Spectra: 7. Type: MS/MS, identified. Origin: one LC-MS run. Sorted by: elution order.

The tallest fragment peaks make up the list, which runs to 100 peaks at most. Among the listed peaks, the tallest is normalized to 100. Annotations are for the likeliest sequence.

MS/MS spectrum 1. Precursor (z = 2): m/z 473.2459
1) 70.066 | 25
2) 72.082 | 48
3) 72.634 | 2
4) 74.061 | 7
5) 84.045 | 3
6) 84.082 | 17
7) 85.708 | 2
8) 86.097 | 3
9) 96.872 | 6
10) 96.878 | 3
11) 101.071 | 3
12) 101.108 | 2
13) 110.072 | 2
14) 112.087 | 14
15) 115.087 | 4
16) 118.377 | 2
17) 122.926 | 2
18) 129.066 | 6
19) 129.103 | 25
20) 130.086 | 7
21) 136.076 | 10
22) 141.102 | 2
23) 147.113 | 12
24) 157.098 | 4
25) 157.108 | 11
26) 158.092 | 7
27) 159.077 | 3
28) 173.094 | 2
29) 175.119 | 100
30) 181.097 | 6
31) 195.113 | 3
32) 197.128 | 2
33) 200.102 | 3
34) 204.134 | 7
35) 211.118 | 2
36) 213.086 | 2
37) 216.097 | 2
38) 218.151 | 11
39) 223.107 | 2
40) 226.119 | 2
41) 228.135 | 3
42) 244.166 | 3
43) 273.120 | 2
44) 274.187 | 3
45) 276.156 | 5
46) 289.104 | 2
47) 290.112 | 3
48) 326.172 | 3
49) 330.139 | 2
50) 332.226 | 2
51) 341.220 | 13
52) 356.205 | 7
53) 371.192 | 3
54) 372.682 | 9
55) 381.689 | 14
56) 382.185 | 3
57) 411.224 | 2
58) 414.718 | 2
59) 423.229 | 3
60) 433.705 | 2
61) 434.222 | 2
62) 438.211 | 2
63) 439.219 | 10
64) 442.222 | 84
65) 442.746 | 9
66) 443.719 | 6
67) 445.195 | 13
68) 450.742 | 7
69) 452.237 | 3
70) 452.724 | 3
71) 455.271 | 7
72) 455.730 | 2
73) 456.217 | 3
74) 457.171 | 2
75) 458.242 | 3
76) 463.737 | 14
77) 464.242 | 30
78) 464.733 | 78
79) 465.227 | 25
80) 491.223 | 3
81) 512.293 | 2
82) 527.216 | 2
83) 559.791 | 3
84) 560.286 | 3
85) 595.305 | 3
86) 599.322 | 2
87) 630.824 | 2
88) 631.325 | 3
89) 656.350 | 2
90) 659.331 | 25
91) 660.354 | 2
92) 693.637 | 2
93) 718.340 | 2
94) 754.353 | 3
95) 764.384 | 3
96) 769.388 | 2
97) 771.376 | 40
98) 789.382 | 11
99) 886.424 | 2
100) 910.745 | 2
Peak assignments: 175.12: y1 +R; 491.22: y5; 718.34: y7 +QV; 789.38: y8 +A; 356.21: b3 +RAQ; 455.27: b4 +V; 512.29: b5 +G; 599.32: b6 +S; 656.35: b7 +G; 771.38: b8 +D; 157.11: y1-H2O; 158.09: y1-NH3; 273.12: y2-NH3; 330.14: y3-NH3; 211.12: b2-NH3; 754.35: b8-NH3; 464.24: precursor-H2O^2; 464.73: precursor-NH3^2; 72.08: imm. V; 84.05: imm. Q-NH3; 101.07: imm. Q; 112.09: imm. R-NH3
ID: RAQVGSGDR
Confidence: 0.99

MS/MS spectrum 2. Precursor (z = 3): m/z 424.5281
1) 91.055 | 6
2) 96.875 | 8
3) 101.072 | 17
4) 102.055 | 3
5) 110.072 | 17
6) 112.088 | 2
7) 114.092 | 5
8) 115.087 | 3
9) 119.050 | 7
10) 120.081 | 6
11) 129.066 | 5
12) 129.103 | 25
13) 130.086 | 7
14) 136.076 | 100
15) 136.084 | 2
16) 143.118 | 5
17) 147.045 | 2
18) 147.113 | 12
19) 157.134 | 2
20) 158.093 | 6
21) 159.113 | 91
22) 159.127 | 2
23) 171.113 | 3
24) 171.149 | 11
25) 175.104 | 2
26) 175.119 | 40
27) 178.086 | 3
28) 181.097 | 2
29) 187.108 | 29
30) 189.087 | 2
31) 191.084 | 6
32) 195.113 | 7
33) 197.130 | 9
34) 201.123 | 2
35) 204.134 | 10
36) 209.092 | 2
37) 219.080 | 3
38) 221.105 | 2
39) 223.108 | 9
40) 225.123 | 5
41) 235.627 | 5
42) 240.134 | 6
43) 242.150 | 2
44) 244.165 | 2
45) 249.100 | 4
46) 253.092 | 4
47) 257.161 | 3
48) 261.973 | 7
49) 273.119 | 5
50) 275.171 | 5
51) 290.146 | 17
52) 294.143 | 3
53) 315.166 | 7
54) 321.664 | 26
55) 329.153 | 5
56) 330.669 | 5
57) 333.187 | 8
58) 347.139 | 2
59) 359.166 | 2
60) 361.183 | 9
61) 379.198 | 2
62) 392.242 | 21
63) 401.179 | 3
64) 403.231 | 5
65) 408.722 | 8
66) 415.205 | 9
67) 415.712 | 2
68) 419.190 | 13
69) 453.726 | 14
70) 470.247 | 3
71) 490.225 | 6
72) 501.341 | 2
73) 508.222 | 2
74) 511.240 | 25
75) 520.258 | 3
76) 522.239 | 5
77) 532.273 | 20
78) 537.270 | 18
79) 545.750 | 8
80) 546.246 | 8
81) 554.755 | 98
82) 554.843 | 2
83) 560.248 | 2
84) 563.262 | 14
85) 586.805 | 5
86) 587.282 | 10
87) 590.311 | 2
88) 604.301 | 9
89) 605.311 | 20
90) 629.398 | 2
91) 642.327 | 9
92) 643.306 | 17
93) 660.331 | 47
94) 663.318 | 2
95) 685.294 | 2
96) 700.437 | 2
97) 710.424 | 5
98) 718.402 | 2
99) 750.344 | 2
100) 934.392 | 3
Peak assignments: 175.12: y1 +R; 290.15: y2 +D; 361.18: y3 +A; 181.10: y3^2; 490.23: y4 +E; 587.28: y5 +P; 294.14: y5^2; 750.34: y6 +Y; 453.73: y7^2 +R; 511.24: y8^2 +D; 554.76: y9^2 +S; 685.29: b5; 158.09: y1-NH3; 273.12: y2-NH3; 545.75: y9-H2O^2; 546.25: y9-NH3^2; 223.11: a2; 359.17: internal SDR; 102.06: imm. E; 112.09: imm. R-NH3; 136.08: imm. Y
ID: YSDRYPEADR
Confidence: 0.99

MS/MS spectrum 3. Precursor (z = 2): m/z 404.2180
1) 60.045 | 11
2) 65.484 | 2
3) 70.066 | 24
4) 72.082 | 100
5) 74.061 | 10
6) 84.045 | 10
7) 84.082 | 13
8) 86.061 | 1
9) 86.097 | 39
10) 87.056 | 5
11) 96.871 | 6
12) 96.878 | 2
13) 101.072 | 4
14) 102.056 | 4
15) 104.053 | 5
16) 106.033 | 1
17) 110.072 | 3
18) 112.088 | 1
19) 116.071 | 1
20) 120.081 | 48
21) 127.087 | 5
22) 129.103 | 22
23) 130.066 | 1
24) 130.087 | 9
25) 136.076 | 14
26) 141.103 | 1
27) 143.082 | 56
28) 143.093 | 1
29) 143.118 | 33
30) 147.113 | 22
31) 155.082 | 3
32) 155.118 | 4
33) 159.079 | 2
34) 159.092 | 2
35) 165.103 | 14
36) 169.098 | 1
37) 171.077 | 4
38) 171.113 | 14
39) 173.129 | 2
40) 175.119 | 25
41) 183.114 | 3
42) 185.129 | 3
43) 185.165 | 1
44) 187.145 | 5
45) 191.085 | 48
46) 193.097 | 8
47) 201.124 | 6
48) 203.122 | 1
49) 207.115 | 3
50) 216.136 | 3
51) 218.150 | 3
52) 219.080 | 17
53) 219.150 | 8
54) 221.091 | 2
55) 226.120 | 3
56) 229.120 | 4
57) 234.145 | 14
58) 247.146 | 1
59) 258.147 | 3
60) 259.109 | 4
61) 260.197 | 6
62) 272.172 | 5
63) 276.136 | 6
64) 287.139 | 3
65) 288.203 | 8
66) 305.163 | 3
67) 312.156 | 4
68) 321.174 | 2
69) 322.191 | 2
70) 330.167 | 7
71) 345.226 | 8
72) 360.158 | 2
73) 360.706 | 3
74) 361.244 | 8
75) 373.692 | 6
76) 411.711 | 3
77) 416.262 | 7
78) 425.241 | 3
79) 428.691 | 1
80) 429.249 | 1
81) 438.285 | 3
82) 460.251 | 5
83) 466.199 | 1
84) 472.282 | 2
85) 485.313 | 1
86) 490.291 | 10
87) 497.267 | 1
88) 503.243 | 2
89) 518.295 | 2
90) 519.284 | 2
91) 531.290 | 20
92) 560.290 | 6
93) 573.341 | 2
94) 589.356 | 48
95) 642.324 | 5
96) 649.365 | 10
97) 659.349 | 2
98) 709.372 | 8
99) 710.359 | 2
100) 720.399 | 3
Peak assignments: 147.11: y1 +K; 260.20: y2 +I; 361.24: y3 +T; 490.29: y4 +E; 589.36: y5 +V; 720.40: y6 +M; 360.71: y6^2; 219.08: b2 +SM; 129.10: y1-H2O; 130.09: y1-NH3; 472.28: y4-H2O; 60.05: a1; 191.09: a2; 312.16: internal VET-H2O; 330.17: internal VET; 360.16: internal MVE; 72.08: imm. V; 74.06: imm. T; 84.05: imm. E-H2O; 84.08: imm. K-NH3; 86.10: imm. L/I; 102.06: imm. E; 104.05: imm. M
ID: SMVETIK
Confidence: 0.99
Looks chimeric with: FQADGIR, charge 2, m/z 403.71; its peaks: 175.12: y1; 276.14: b2; 288.20: y2; 345.23: y3; 460.25: y4; 531.29: y5; 659.35: y6

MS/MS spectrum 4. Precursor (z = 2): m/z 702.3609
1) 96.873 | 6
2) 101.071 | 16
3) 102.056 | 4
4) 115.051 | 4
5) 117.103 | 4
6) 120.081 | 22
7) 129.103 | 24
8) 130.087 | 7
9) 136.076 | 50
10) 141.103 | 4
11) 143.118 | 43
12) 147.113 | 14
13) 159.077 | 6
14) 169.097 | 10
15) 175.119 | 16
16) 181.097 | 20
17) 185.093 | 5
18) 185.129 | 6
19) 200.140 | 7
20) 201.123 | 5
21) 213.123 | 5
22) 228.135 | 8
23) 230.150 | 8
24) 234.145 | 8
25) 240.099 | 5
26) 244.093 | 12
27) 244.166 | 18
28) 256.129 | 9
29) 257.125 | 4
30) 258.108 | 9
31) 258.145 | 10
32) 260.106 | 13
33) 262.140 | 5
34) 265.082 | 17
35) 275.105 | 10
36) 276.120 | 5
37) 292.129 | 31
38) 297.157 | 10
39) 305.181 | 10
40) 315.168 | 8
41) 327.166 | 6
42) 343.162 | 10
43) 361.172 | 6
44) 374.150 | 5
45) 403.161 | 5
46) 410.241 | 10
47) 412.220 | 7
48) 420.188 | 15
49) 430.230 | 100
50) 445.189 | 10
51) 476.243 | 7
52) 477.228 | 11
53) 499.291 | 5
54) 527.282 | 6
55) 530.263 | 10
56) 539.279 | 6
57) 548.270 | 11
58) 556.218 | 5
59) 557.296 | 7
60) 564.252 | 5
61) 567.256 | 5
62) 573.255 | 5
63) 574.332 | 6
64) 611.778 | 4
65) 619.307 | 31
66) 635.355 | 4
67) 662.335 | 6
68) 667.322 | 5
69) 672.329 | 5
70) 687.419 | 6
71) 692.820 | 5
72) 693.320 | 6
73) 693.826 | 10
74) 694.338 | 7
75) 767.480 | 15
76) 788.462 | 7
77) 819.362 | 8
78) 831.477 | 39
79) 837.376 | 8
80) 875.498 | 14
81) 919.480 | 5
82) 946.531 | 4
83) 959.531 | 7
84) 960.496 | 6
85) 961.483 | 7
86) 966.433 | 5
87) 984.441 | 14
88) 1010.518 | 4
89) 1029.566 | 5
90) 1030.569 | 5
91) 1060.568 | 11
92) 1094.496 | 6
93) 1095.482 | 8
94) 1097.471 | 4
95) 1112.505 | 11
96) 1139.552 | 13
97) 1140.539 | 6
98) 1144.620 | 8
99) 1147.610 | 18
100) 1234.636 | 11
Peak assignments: 175.12: y1 +R; 635.36: y5; 831.48: y7 +PV; 959.53: y8 +Q; 1030.57: y9 +A; 1144.62: y10 +N; 260.11: b2 +VC[Carbamidomethyl]; 374.15: b3 +N; 445.19: b4 +A; 767.48: y7-CH4SO; 556.22: b5-NH3; 101.07: imm. Q
ID: VC[Carbamidomethyl]NAQPVVLM[Oxidation]TR
Confidence: 0.90

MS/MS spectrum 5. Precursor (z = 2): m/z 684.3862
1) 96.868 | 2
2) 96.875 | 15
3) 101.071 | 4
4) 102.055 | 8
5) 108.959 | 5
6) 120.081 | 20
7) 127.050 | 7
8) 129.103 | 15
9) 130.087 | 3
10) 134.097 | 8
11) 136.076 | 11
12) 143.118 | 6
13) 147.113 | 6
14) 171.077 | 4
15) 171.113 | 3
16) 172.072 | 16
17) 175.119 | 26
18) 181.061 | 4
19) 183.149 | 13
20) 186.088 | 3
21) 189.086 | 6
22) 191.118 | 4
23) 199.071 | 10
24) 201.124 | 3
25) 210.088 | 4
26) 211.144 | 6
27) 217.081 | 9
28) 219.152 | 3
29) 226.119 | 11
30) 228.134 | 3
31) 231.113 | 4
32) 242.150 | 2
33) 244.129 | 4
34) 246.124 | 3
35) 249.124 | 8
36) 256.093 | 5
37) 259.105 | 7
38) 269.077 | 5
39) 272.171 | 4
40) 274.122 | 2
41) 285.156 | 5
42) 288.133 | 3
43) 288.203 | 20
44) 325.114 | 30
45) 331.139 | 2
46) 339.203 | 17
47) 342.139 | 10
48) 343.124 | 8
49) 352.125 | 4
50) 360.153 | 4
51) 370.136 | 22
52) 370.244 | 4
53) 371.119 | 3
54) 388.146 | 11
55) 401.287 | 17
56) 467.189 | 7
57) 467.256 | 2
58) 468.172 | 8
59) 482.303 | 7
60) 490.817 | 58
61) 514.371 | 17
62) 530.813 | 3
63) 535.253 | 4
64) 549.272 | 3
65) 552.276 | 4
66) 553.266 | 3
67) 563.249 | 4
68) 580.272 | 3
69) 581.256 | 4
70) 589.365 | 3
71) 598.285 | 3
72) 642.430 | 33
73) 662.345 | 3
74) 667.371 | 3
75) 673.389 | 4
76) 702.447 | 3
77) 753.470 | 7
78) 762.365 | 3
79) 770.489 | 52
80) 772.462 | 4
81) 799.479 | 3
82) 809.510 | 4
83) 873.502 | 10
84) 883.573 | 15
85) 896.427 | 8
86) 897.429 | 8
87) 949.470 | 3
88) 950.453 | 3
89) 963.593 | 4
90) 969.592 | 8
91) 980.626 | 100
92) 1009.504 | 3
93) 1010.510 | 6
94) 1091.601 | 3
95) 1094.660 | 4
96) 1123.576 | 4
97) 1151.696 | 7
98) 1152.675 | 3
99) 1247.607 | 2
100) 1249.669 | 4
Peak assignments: 175.12: y1 +R; 288.20: y2 +L; 401.29: y3 +L; 514.37: y4 +L; 642.43: y5 +Q; 770.49: y6 +Q; 883.57: y7 +L; 980.63: y8 +P; 490.82: y8^2; 1094.66: y9 +N; 1151.70: y10 +G; 217.08: b2 +ES; 388.15: b4 +GN; 598.29: b6 +PL; 963.59: y8-NH3; 482.30: y8-NH3^2; 199.07: b2-H2O; 256.09: b3-H2O; 370.14: b4-H2O; 371.12: b4-NH3; 467.19: b5-H2O; 468.17: b5-NH3; 580.27: b6-H2O; 581.26: b6-NH3; 949.47: b9-H2O; 950.45: b9-NH3; 102.06: a1; 189.09: a2; 360.15: a4; 172.07: internal GN; 183.15: internal PL-CO; 211.14: internal PL; 242.15: internal LQ; 259.11: internal SGN; 339.20: internal PLQ; 101.07: imm. Q
ID: ESGNPLQQLLLR
Confidence: 0.99

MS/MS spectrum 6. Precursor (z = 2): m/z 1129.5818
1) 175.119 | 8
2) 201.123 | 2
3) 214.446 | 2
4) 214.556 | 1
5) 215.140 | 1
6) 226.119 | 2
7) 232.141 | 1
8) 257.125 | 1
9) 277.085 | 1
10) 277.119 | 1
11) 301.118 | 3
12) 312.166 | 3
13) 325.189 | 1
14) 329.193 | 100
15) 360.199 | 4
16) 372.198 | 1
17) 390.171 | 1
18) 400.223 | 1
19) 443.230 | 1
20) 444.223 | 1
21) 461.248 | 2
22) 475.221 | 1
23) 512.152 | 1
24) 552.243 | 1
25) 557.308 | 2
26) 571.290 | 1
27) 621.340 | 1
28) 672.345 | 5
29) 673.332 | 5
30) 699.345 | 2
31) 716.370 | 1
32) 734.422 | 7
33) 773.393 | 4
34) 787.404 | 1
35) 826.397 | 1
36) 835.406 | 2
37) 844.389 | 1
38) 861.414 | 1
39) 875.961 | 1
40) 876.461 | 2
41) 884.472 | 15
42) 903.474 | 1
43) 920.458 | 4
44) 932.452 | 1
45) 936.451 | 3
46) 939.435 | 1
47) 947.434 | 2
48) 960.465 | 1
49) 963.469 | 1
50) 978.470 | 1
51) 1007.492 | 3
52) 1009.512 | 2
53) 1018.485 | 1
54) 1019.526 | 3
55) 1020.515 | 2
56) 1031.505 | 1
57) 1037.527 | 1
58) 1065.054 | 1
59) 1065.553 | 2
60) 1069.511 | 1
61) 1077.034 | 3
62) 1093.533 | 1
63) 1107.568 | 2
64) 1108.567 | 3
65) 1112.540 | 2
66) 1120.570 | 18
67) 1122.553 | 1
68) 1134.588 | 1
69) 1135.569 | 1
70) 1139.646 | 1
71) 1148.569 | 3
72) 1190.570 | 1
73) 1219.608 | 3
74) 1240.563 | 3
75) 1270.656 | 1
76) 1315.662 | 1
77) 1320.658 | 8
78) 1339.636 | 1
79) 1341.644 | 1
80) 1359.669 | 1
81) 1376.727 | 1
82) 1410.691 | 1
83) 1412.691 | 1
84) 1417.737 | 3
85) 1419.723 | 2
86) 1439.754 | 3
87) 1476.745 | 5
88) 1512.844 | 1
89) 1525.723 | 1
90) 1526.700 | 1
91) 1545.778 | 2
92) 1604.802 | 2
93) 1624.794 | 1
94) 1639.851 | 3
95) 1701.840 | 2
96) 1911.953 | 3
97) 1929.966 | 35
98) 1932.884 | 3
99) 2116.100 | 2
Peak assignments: 175.12: y1 +R; 232.14: y2 +G; 329.19: y3 +P; 444.22: y4 +D; 557.31: y5 +L; 787.40: y7 +TE; 734.42: y13^2; 1639.85: y15 +GD; 884.47: y16^2 +Q; 1065.05: y19^2 +VFD; 947.43: b8; 1701.84: b15; 1929.97: b17 +LD; 312.17: y3-NH3; 875.96: y16-NH3^2; 1341.64: b12-NH3; 1911.95: b17-H2O; 201.12: a2; 1120.57: precursor-H2O^2; 215.14: internal IT; 876.46: y16-NH3^2 M+1; 1065.55: y19^2 M+1
ID: EVFDQGDRVQALITELDPGR
Confidence: 0.99

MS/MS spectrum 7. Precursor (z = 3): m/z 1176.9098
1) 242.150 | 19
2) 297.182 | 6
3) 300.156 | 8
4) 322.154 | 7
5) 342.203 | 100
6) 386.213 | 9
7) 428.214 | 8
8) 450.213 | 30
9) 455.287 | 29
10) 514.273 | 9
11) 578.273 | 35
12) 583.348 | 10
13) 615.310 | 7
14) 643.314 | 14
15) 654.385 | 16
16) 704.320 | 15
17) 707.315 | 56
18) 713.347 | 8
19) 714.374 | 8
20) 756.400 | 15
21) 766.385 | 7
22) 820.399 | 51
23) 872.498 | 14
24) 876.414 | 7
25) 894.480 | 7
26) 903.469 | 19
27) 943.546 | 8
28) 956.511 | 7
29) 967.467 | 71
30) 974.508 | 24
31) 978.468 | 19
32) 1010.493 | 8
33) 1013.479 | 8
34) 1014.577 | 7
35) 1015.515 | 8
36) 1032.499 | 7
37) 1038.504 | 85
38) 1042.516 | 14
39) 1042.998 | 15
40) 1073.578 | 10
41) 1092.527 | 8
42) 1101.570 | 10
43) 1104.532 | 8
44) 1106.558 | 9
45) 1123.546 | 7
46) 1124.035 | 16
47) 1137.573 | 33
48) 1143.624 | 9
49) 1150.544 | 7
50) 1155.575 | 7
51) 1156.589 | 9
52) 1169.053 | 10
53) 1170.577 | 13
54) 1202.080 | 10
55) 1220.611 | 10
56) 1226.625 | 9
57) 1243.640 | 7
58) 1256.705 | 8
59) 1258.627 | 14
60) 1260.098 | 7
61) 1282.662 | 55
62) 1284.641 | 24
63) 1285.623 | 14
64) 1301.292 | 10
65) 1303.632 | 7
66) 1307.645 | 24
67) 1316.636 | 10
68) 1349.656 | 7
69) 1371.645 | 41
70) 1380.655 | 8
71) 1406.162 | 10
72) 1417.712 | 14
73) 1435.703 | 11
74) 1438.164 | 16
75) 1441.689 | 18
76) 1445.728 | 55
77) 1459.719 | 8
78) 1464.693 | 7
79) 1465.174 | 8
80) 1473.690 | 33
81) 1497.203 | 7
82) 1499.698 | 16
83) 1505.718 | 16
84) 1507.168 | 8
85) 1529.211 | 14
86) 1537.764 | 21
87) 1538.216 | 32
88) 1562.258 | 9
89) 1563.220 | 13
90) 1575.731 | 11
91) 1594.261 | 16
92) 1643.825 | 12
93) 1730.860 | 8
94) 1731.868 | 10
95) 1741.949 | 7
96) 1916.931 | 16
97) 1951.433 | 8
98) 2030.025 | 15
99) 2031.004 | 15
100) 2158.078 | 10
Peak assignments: 322.15: y2 +M[Oxidation]R; 450.21: y4 +GA; 578.27: y5 +Q; 707.32: y6 +E; 820.40: y7 +L; 967.47: y8 +F; 1038.50: y9 +A; 1137.57: y10 +V; 1371.65: y12 +SM[Oxidation]; 1499.70: y13 +Q; 1124.04: y20^2; 1202.08: y21^2 +R; 1258.63: y22^2 +L; 1380.66: y24^2 +ED; 1438.16: y25^2 +D; 1473.69: y26^2 +A; 1594.26: y28^2 +LQ; 342.20: b3 +DLI; 455.29: b4 +L; 583.35: b5 +Q; 654.39: b6 +A; 1013.48: b9 +DED; 1282.66: b11 +LR; 1445.73: b12 +Y; 1643.83: b14 +PT; 1730.86: b15 +S; 1916.93: b17 +GE; 2030.03: b18 +L; 1015.52: b18^2; 2158.08: b19 +Q; 386.21: y4-CH4SO; 514.27: y5-CH4SO; 643.31: y6-CH4SO; 756.40: y7-CH4SO; 903.47: y8-CH4SO; 974.51: y9-CH4SO; 1073.58: y10-CH4SO; 1220.61: y11-CH4SO; 1307.65: y12-CH4SO; 1435.70: y13-CH4SO; 1226.63: y22-CH4SO^2; 1406.16: y25-CH4SO^2; 1441.69: y26-CH4SO^2; 1464.69: y26-H2O^2; 1465.17: y26-NH3^2; 1529.21: y27-NH3^2; 1562.26: y28-CH4SO^2; 1155.58: precursor-CH4SO^3; 242.15: internal LQ; 300.16: internal GEL; 428.21: internal LQAD; 1731.87: b15 M+1
ID: DLILQADEDLRYPTSGELQSM[Oxidation]VAFLEQGAM[Oxidation]R
Confidence: 0.99

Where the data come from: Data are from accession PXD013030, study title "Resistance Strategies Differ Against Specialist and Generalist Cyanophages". The sample: organism: Synechococcus; treatment: cyanophage infection. Proteins were cut into peptides with trypsin. Acquired on Q Exactive with HCD.